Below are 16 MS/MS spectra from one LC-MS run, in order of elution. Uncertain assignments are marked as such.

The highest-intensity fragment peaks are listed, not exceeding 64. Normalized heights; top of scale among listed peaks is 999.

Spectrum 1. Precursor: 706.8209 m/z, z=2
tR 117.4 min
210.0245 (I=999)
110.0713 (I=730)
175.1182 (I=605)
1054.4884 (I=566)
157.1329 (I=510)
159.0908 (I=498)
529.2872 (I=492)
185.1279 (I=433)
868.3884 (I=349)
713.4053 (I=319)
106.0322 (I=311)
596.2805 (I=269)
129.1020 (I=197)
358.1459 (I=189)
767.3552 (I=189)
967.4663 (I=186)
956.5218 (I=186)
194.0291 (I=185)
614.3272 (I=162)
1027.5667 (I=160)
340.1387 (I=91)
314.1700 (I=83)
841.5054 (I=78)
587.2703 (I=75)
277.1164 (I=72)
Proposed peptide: GYHSVTGSFWDR at M+1 - secure
Monoisotopic mass: 1410.6317 Da
Cleavages seen: 6 of 11
Source protein: PhoH family protein (PP_1291, Q88NC1)
Matched peaks:
| m/z | ion |
|---|---|
| 110.0713 | immonium H |
| 159.0908 | immonium W |
| 175.1182 | y1 |
| 340.1387 | b3-H2O |
| 358.1459 | b3 |
| 587.2703 | y10-H2O^2+ |
| 596.2805 | y10^2+ |
| 767.3552 | y6 |
| 868.3884 | y7 |
| 967.4663 | y8 |
| 1054.4884 | y9 |

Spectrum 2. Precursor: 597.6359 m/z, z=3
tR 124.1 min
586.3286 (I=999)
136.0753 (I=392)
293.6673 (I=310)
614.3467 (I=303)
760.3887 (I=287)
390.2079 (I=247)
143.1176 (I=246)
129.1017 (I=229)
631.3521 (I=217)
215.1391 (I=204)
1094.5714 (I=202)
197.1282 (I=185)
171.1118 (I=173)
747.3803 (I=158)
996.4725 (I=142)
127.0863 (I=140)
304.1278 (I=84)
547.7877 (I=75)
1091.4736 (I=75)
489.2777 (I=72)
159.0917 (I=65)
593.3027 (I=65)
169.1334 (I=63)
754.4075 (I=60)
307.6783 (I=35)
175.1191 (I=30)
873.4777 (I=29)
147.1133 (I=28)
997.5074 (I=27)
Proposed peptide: AKNEPFESGMLPVGSAR at M+1 - probable
Monoisotopic mass: 1788.8829 Da
Cleavages seen: 5 of 16
Source protein: NADH-quinone oxidoreductase subunit A (nuoA, Q88FH7)
Matched peaks:
| m/z | ion |
|---|---|
| 175.1191 | y1 |
| 293.6673 | y6^2+ |
| 390.2079 | y4 |
| 489.2777 | y5 |
| 586.3286 | y6 |
| 1091.4736 | b10 |

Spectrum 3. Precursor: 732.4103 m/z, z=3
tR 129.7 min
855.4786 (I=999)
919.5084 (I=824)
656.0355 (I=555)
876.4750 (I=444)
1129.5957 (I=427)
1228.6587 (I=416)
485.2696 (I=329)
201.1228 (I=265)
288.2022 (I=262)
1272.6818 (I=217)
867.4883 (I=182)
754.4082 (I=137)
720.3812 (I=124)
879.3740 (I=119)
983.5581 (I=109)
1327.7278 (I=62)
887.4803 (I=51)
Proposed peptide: DLKGAPTALVVNQENKVELR at M+1 - probable
Monoisotopic mass: 2193.2117 Da
Cleavages seen: 8 of 19
Source protein: Probable efflux pump periplasmic linker TtgA (ttgA, Q88N30)
Matched peaks:
| m/z | ion |
|---|---|
| 201.1228 | a2 |
| 288.2022 | y2 |
| 485.2696 | b5 |
| 656.0355 | y18^3+ |
| 754.4082 | b8 |
| 855.4786 | y15^2+ |
| 867.4883 | b9 |
| 919.5084 | y17^2+ |
| 983.5581 | y18^2+ |
| 1129.5957 | y9 |
| 1228.6587 | y10 |
| 1327.7278 | y11 |

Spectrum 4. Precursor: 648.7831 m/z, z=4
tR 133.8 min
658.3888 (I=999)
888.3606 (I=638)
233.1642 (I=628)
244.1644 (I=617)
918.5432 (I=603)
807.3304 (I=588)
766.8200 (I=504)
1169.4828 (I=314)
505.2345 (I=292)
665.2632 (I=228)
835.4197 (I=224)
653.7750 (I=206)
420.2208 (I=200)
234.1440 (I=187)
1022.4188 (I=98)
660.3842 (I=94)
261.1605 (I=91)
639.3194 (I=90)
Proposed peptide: GLDTDRDGIDPEHFEDIC(cam)SNER at M+2 - probable
Monoisotopic mass: 2589.1038 Da
Cleavages seen: 7 of 21
Source protein: Transcriptional regulator, GntR family (PP_4429, Q88EM5)
Matched peaks:
| m/z | ion |
|---|---|
| 505.2345 | y4 |
| 653.7750 | y10^2+ |
| 665.2632 | y5 |
| 766.8200 | y12^2+ |
| 807.3304 | y20^3+ |
| 1022.4188 | y8 |
| 1169.4828 | y9 |

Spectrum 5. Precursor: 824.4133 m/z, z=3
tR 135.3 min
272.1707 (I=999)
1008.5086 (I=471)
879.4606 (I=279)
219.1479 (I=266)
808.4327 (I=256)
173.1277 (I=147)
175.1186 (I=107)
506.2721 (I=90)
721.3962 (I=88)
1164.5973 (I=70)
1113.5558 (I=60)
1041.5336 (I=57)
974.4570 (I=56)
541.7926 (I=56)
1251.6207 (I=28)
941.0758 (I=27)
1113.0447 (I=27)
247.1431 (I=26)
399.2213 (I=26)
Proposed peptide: FVPGHPIAGSEQSGVEASNTALFR - favoured; else FVPGHPIAGSEQSGVEASNATLFR - outside chance
Different peptides fit this precursor.
Matched peaks for the leading candidate:
| m/z | ion |
|---|---|
| 175.1186 | y1 |
| 219.1479 | a2 |
| 247.1431 | b2 |
| 721.3962 | y6 |
| 808.4327 | y7 |
| 879.4606 | y8 |
| 974.4570 | b20-H2O^2+ |
| 1008.5086 | y9 |
| 1113.0447 | y22^2+ |
| 1113.5558 | y22^2+ isotope |
| 1164.5973 | y11 |
| 1251.6207 | y12 |

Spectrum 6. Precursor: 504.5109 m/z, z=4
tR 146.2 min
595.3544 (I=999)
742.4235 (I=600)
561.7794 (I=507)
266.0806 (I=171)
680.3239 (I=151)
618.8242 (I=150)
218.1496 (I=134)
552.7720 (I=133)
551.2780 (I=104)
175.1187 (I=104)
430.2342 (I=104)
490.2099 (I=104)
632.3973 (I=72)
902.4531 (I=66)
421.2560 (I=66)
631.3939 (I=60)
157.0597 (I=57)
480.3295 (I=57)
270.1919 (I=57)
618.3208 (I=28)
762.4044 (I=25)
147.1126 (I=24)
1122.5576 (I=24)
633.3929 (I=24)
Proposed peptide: EALRHLESEGLVEFADAK at M+1 - probable
Monoisotopic mass: 2013.0167 Da
Cleavages seen: 6 of 17
Source protein: Transcriptional regulator, GntR family (PP_3649, Q88GR9)
Matched peaks:
| m/z | ion |
|---|---|
| 147.1126 | y1 |
| 218.1496 | y2 |
| 551.2780 | y5 |
| 552.7720 | b10-H2O^2+ |
| 561.7794 | b10^2+ |
| 618.3208 | b11^2+ |
| 618.8242 | b11^2+ isotope |
| 680.3239 | y6 |
| 1122.5576 | b10 |

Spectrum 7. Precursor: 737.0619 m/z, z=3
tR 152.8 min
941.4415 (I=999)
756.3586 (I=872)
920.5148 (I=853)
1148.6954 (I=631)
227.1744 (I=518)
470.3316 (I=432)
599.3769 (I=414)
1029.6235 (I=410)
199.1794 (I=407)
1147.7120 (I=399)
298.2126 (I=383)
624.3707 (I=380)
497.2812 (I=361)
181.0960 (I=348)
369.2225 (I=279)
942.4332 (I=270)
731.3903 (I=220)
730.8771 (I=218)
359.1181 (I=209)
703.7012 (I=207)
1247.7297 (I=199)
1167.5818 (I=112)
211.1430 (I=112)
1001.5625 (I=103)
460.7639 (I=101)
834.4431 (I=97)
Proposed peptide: VPESKPIFEFNPSHPLIEK at M+1 - uncertain
Matched peaks:
| m/z | ion |
|---|---|
| 460.7639 | y8^2+ |
| 599.3769 | y5 |
| 703.7012 | y18^3+ |
| 834.4431 | y14^2+ |
| 920.5148 | y8 |

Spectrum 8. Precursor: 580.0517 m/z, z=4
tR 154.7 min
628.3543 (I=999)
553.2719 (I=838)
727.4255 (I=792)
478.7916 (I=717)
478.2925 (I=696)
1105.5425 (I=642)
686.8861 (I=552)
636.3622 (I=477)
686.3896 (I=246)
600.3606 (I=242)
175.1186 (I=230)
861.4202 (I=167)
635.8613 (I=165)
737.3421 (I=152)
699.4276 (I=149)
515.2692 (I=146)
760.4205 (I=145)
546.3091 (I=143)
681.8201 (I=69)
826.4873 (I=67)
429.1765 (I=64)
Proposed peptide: FRPNLVVQGAEPFAEDGWKR at M+1 - probable
Monoisotopic mass: 2315.1811 Da
Cleavages seen: 9 of 19
Source protein: MOSC domain-containing protein (PP_2129, Q88L08)
Matched peaks:
| m/z | ion |
|---|---|
| 175.1186 | y1 |
| 515.2692 | b4 |
| 546.3091 | y4 |
| 553.2719 | y9^2+ |
| 600.3606 | a5 |
| 628.3543 | b5 |
| 681.8201 | y12^2+ |
| 699.4276 | a6 |
| 727.4255 | b6 |
| 737.3421 | y13-NH3^2+ |
| 826.4873 | b7 |
| 861.4202 | y7 |
| 1105.5425 | y9 |

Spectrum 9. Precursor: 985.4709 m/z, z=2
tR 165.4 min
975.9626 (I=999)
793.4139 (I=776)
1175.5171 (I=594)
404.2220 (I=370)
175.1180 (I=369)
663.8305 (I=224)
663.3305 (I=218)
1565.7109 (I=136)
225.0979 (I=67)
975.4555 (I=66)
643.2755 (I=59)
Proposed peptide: HSVGFDRFNDLFESAAR at M+2 - probable
Monoisotopic mass: 1966.9286 Da
Cleavages seen: 5 of 16
Source protein: Small heat shock protein IbpA (ibpA, Q88LF1)
Matched peaks:
| m/z | ion |
|---|---|
| 175.1180 | y1 |
| 225.0979 | b2 |
| 404.2220 | y4 |
| 643.2755 | b6 |
| 663.3305 | y11^2+ |
| 663.8305 | y11^2+ isotope |
| 793.4139 | y7 |
| 975.4555 | precursor-H2O^2+ |
| 975.9626 | precursor-NH3^2+ |
| 1175.5171 | b10 |

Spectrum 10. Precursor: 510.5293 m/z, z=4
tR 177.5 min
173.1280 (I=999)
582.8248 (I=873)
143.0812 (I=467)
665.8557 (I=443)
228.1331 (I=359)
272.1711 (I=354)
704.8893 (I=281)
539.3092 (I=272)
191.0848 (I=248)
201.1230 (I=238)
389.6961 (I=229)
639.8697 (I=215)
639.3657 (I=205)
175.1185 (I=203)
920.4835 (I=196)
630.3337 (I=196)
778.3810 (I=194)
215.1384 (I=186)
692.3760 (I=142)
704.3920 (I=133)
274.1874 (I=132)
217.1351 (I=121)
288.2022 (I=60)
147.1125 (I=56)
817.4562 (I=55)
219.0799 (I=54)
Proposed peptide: SMINLAMISALNRPHELK at M+1 - probable
Monoisotopic mass: 2037.0863 Da
Cleavages seen: 6 of 17
Source protein: Carboxymuconolactone decarboxylase family protein (PP_3648, Q88GS0)
Matched peaks:
| m/z | ion |
|---|---|
| 147.1125 | y1 |
| 191.0848 | a2 |
| 219.0799 | b2 |
| 539.3092 | y9^2+ |
| 582.8248 | y10^2+ |
| 630.3337 | b6 |
| 639.3657 | y11^2+ |
| 639.8697 | y11^2+ isotope |
| 704.8893 | y12^2+ |

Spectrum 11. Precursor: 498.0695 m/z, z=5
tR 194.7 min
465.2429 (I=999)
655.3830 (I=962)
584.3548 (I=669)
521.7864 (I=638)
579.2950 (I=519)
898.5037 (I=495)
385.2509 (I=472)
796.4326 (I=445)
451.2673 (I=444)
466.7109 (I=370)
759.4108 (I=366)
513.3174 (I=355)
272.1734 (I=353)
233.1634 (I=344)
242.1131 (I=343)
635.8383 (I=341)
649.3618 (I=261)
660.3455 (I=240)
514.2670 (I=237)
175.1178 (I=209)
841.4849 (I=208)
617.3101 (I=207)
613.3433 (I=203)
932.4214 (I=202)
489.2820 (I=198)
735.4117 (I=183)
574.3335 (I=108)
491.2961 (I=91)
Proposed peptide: RTGAQVFEAAAIIDLPELDGSRR at M+1 - probable
Monoisotopic mass: 2484.3085 Da
Cleavages seen: 7 of 22
Source protein: Adenine phosphoribosyltransferase (apt, Q88F33)
Matched peaks:
| m/z | ion |
|---|---|
| 175.1178 | y1 |
| 465.2429 | y8^2+ |
| 514.2670 | b5 |
| 521.7864 | y9^2+ |
| 579.2950 | y10^2+ |
| 613.3433 | b6 |
| 635.8383 | y11^2+ |

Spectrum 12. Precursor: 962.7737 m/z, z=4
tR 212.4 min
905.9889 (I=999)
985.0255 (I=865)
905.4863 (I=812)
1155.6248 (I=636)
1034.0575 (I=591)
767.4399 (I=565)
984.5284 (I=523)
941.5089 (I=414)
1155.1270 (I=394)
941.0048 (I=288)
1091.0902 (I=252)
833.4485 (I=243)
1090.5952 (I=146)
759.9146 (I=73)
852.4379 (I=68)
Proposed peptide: RLAPLSEPLQSGSTVEIVSAPGARPNPAWLNFVVSGK at M+3 - uncertain
Matched peaks:
| m/z | ion |
|---|---|
| 759.9146 | b15-H2O^2+ |
| 767.4399 | b7 |
| 833.4485 | b16^2+ |
| 905.4863 | y17^2+ |
| 905.9889 | y17^2+ isotope |
| 941.0048 | y18^2+ |
| 941.5089 | y18^2+ isotope |
| 984.5284 | y19^2+ |
| 985.0255 | y19^2+ isotope |
| 1034.0575 | y20^2+ |
| 1090.5952 | y21^2+ |
| 1091.0902 | y21^2+ isotope |
| 1155.1270 | y22^2+ |
| 1155.6248 | y22^2+ isotope |

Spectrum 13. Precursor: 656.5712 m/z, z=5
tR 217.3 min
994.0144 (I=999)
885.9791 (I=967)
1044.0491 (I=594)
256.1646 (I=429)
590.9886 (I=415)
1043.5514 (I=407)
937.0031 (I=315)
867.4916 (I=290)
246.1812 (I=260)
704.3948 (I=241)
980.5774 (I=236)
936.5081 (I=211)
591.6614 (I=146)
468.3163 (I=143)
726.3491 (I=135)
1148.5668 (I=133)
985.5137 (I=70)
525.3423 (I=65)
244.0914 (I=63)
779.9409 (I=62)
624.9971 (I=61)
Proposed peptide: LAALVGVQDLLVVDTPDALLIAHKDHAQDVK at M+1 - favoured; else LAALVGVENLLVVDTPDALLIAHKDHAQDVK at M+1 - outside chance
Different peptides fit this precursor.
Matched peaks for the leading candidate:
| m/z | ion |
|---|---|
| 244.0914 | int QD |
| 246.1812 | y2 |
| 256.1646 | b3 |
| 468.3163 | b5 |
| 525.3423 | b6 |
| 590.9886 | y16^3+ |
| 779.9409 | y14^2+ |
| 867.4916 | b9 |
| 885.9791 | y16^2+ |
| 936.5081 | y17^2+ |
| 937.0031 | y17^2+ isotope |
| 980.5774 | b10 |
| 985.5137 | y18-NH3^2+ |
| 994.0144 | y18^2+ |
| 1043.5514 | y19^2+ |
| 1044.0491 | y19^2+ isotope |
| 1148.5668 | y10 |

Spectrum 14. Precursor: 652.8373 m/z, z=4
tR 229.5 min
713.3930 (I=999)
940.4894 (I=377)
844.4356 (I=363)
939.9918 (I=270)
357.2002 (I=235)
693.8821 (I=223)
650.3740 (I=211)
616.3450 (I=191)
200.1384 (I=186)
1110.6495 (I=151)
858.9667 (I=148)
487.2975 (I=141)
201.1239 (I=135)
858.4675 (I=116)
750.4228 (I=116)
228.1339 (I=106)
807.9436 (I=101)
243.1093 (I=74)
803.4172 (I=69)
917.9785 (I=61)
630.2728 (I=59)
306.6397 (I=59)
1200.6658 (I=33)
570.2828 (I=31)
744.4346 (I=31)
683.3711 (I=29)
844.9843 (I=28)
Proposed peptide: TQANNTVYTDLSVDELVKEALQR at M+1 - probable
Monoisotopic mass: 2606.3188 Da
Cleavages seen: 11 of 22
Source protein: Phosphoenolpyruvate carboxykinase (ATP) (pckA, A5VX32)
Matched peaks:
| m/z | ion |
|---|---|
| 487.2975 | y4 |
| 616.3450 | y5 |
| 630.2728 | b6 |
| 650.3740 | y11^2+ |
| 693.8821 | y12^2+ |
| 744.4346 | y6 |
| 750.4228 | y13^2+ |
| 807.9436 | y14^2+ |
| 858.4675 | y15^2+ |
| 858.9667 | y15^2+ isotope |
| 939.9918 | y16^2+ |
| 940.4894 | y16^2+ isotope |
| 1200.6658 | y10 |

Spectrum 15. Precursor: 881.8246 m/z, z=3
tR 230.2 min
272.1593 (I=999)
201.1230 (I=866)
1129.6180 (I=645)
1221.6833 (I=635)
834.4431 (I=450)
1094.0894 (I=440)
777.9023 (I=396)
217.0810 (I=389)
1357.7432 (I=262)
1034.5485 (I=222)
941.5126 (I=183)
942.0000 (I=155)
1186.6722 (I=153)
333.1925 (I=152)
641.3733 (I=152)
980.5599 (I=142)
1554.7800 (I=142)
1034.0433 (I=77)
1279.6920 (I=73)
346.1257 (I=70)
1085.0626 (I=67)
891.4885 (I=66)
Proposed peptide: TVALASIEQIMKPKPLVEDFVWK at M+1 - probable
Monoisotopic mass: 2641.4553 Da
Cleavages seen: 6 of 22
Source protein: DUF481 domain-containing protein (PP_1357, Q88N59)
Matched peaks:
| m/z | ion |
|---|---|
| 201.1230 | b2 |
| 272.1593 | b3 |
| 333.1925 | y2 |
| 1094.0894 | y18^2+ |
| 1129.6180 | y19^2+ |
| 1221.6833 | y21^2+ |
| 1357.7432 | y11 |

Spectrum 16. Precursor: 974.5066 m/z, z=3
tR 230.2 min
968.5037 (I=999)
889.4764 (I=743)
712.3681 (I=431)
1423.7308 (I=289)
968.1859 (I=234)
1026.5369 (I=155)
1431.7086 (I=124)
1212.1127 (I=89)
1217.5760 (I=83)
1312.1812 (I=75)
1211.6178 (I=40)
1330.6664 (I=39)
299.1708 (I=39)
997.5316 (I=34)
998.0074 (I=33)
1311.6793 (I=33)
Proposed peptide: QGLTVEDALKELAEPATQHPEVELFR at M+1 - uncertain
Matched peaks:
| m/z | ion |
|---|---|
| 299.1708 | b3 |
| 712.3681 | y12^2+ |
| 889.4764 | y7 |
| 968.5037 | precursor-NH3^3+ |
| 997.5316 | y17^2+ |
| 1026.5369 | y8 |
| 1211.6178 | y21^2+ |
| 1212.1127 | y21^2+ isotope |
| 1311.6793 | y23^2+ |
| 1312.1812 | y23^2+ isotope |
| 1423.7308 | y12 |

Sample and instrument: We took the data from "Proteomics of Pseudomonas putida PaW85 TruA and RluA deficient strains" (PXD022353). Sample source (organism): Pseudomonas putida KT2440. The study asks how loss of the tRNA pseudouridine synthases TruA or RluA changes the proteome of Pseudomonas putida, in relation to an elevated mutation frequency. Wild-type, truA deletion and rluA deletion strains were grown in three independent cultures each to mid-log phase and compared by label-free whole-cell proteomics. Experimental condition: strain: PaW85 (KT2440 isogenic); material: whole cells; genotype: rluA deletion; medium: M9 glucose + casamino acids; time: mid-log phase. Proteins were cut into peptides with trypsin. Note that the instrument was LTQ Orbitrap XL.